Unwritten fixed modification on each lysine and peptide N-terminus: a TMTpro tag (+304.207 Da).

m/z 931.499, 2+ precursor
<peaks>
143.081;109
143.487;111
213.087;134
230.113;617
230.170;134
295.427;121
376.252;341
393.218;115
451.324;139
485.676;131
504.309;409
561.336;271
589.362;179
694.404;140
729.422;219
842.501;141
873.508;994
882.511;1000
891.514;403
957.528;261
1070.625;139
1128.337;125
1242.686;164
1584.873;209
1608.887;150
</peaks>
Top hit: AQGPAIDLSSS[Phospho]K - about even, 50%; alternatively AQGPAIDLSS[Phospho]SK - less likely, 25%; alternatively AQGPAIDLS[Phospho]SSK - less likely, 25%
The site of the modification is ambiguous.
Taxon: Homo sapiens | Observed mass: 1860.983 Da
Fragment assignments (top candidate): 376.252 (b1), 451.324 (y1), 504.309 (b2), 561.336 (b3), 694.404 (y4-H3PO4), 729.422 (b5), 842.501 (b6), 882.511 (precursor-H3PO4^2), 957.528 (b7), 1070.625 (b8)

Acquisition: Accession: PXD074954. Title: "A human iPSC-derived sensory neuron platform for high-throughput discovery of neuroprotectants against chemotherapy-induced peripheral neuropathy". Sampled organism(s): Homo sapiens. Experimental condition: run type: fraction series; extract: Fe-NTA phosphopeptide enrichment; fraction: 1. Peptides were produced with trypsin as the protease. MS/MS on Orbitrap Ascend, fragmentation by HCD.